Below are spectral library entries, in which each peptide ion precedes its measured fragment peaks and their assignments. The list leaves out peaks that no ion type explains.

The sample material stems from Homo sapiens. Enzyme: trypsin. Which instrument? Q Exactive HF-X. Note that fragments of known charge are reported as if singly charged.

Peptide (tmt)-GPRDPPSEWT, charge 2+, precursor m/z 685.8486
102.05,18.2 "y(1)-H2O";
112.09,11.1 "imm R-NH3";
159.09,84.3 "imm W";
230.17,100.0 "cleaved tag";
287.19,5.8 "b(1)";
306.15,8.8 "y(2)";
411.19,12.8 "internal PPSE";
425.24,6.2 "b(6)++";
468.76,6.7 "b(7)++";
638.35,41.7 "b(4)-NH3";
655.37,85.1 "b(4)";
716.33,48.7 "y(6)";
1037.56,46.9 "a(8)";
1048.53,7.4 "b(8)-NH3";
1065.55,93.7 "b(8)";
1223.64,28.7 "a(9)";
1251.63,18.0 "b(9)"
Assignment confidence: 0.99

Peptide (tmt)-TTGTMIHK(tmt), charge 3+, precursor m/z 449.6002
104.05,17.4 "imm M";
110.07,49.6 "imm H";
230.17,43.6 "cleaved tag";
331.22,6.7 "b(1)";
376.28,66.2 "y(1)";
432.27,4.0 "b(2)";
489.29,16.7 "b(3)";
513.33,100.0 "y(2)";
562.34,17.4 "a(4)";
572.32,13.1 "b(4)-H2O";
590.33,61.7 "b(4)";
626.42,9.5 "y(3)";
693.38,13.8 "a(5)";
703.36,5.1 "b(5)-H2O";
721.38,32.3 "b(5)";
806.46,3.0 "a(6)";
834.46,5.0 "b(6)"
Assignment confidence: 0.99

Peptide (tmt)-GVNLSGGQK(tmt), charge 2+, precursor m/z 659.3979
230.17,32.8 "cleaved tag";
287.19,6.5 "b(1)";
358.26,6.1 "a(2)";
376.28,9.0 "y(1)";
386.26,6.2 "b(2)";
500.30,9.6 "b(3)";
504.33,3.2 "y(2)";
561.36,2.7 "y(3)";
585.39,4.8 "a(4)";
613.39,5.5 "b(4)";
618.38,6.4 "y(4)";
650.39,2.1 "precursor-H2O++";
700.42,3.9 "b(5)";
705.41,9.2 "y(5)";
757.44,1.4 "b(6)";
814.46,1.9 "b(7)";
818.49,3.2 "y(6)";
932.54,5.3 "y(7)";
942.51,3.6 "b(8)";
1317.79,100.0 "precursor"
Assignment confidence: 0.99